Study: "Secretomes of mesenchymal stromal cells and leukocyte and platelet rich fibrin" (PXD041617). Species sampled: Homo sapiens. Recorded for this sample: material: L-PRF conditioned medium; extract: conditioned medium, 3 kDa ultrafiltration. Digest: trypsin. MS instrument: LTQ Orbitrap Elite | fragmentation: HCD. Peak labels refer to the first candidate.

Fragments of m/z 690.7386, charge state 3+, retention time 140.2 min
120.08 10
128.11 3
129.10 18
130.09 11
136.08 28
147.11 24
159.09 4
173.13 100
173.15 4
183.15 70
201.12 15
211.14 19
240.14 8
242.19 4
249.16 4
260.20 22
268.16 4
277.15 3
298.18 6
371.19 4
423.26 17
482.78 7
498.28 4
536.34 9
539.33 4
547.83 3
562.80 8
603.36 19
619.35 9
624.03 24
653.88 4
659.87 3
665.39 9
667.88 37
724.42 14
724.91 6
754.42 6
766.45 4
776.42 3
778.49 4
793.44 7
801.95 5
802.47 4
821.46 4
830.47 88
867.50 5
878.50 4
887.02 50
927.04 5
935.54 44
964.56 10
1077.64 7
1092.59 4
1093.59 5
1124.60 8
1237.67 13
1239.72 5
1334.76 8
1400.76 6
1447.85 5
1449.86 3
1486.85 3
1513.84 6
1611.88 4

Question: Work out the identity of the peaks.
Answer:
129.10: y1-18
130.09: y1-17
136.08: Imm-Y
147.11: y1
173.13: a2
183.15: int LP-28
201.12: b2
211.14: int LP
242.19: y2-18
249.16: int LY-28
260.20: y2
268.16: int PLG
277.15: int LY
298.18: b3
371.19: int ELQ
423.26: y3
536.34: y4
624.03: y17^3
665.39: y5
766.45: y13^2
776.42: y6-17
793.44: y6
830.47: y15^2
878.50: y16-17^2
887.02: y16^2
935.54: y17^2
1092.59: y9
1093.59: y9 isotope

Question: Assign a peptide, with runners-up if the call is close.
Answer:
#1 SLPLGALRGLGELQELYLK, probability 99%